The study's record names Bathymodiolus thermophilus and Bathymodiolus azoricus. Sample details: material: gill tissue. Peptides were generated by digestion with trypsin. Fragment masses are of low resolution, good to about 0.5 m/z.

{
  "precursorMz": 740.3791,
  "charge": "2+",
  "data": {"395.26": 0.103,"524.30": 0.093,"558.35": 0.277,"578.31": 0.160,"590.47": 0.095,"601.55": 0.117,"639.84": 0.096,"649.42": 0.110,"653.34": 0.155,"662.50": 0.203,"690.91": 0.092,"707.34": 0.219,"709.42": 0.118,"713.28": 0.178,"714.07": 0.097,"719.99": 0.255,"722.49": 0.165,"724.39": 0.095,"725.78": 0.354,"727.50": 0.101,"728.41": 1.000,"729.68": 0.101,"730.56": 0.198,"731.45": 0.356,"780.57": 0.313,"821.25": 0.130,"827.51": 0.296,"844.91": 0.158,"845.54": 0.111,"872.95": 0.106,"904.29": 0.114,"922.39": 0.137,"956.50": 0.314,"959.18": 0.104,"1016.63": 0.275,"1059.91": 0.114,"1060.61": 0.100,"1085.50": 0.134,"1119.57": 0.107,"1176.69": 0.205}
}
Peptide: VGFGYEVGLYFTK
How sure: 99%
Alternative assignments: none
Formula: C73H102N14O19 | Theoretical neutral mass: 1478.7446 Da | Share of listed intensity explained: 48% | Cleavages seen: 9 of 12 | Precursor neutral mass: 1478.744 Da
Peak annotations:
395.26,y3
524.30,b5
558.35,y4
653.34,b6
662.50,y11++
690.91,y12++
724.39,a7
728.41,y6
731.45,precursor-H2O++
827.51,y7
922.39,b9
956.50,y8
1085.50,b10
1119.57,y9
1176.69,y10